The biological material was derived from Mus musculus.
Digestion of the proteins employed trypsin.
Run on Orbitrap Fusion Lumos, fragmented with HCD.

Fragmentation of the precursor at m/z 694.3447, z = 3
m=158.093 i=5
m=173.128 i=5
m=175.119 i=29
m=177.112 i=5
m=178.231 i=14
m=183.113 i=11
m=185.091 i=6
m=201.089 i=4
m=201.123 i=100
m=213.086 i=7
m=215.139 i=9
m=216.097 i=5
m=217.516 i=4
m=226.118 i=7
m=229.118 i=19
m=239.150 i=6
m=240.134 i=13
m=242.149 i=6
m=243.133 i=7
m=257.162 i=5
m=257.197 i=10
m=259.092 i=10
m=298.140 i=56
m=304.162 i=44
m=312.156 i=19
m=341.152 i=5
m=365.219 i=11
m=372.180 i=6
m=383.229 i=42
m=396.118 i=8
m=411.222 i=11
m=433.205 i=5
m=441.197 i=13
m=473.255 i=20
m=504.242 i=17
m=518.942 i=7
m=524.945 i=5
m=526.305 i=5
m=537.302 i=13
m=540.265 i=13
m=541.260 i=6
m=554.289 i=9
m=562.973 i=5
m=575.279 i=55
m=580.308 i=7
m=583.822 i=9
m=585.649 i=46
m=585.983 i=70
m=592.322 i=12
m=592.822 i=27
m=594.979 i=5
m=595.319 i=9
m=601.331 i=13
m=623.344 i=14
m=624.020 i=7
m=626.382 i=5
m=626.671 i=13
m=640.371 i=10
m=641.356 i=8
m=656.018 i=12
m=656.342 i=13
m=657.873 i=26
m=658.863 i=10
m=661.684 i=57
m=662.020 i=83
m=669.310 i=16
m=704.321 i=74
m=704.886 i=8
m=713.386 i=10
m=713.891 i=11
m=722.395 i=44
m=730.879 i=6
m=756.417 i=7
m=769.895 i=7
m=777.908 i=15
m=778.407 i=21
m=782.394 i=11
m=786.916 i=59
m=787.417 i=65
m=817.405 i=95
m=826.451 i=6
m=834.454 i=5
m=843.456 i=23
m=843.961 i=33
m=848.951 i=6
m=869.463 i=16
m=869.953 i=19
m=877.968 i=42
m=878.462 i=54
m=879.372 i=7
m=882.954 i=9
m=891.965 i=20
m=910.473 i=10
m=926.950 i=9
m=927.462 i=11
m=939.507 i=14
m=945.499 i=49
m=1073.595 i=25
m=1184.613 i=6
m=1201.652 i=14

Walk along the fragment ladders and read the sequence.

Precursor record: m/z 694.3447 | charge 3+ | neutral mass 2080.012 Da.

y series, read from the C-terminus, beginning at water plus a proton (19.018):
y1 175.119: +156.101 = R
y2 304.162: +129.043 = E
y3 433.205: +129.043 = E
y4 504.242: +71.037 = A
y5 575.279: +71.037 = A
y6 704.321: +129.042 = E
y7 817.405: +113.084 = L/I
y8 945.499: +128.094 = K
y9 1073.595: +128.096 = K
y10 1201.652: +128.057 = Q
What is left from the last y ion to MH+: 879.37 = a gap, left open

b ladder (N-terminus first), start = proton (1.007):
b2 229.118: +228.111 = possibly D + L/I, or E + V, or M + P
b3 396.118: +167.000 = S(+79.97)

b 396.118 plus y 1201.652 differs from the neutral mass plus two protons by 484.26 = a gap, left open

From these steps alone: {228.111}S[Phospho]{484.26}QKKLEAAEER. L stands for leucine or isoleucine, which have the same mass.

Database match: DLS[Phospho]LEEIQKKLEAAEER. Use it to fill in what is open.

228.111: DL, 228.111 by calculation
484.26: LEEI, 484.253 by calculation
Whole peptide: calculated 2080.009 Da, measured 2080.012.

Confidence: 99%
Peaks accounted for: y1 175.119, y2 304.162, y3 433.205, y4 504.242, y5 575.279, y6 704.321, y7 817.405, y8 945.499, y8^2 473.255, y9 1073.595, y9^2 537.302, y10 1201.652, y10^2 601.331, y11^2 657.873, y12^2 722.395, y13^2 786.916, y14^2 843.456, y15^2 926.950, b2 229.118, b3 396.118, y1-NH3 158.093, y10-H2O^2 592.322, y10-NH3^2 592.822, y12-H2O^2 713.386, y13-H2O^2 777.908, y13-NH3^2 778.407, y14-H2O^2 834.454, y15-H3PO4^2 877.968, b3-H3PO4 298.140, b4-H3PO4 411.222, b5-H3PO4 540.265, b6-H3PO4 669.310, b7-H3PO4 782.394, b10-H3PO4^2 583.822, b11-H3PO4^2 640.371, b12-H3PO4^2 704.886, a2 201.123, precursor-H3PO4^3 661.684, EA internal 201.089, LE-CO internal 215.139, IQ internal 242.149, LE internal 243.133, QK internal 257.162, KK internal 257.197, EE internal 259.092, precursor-H3PO4^3 iso1 662.020, y12-H2O^2 iso1 713.891, y13^2 iso1 787.417, y14^2 iso1 843.961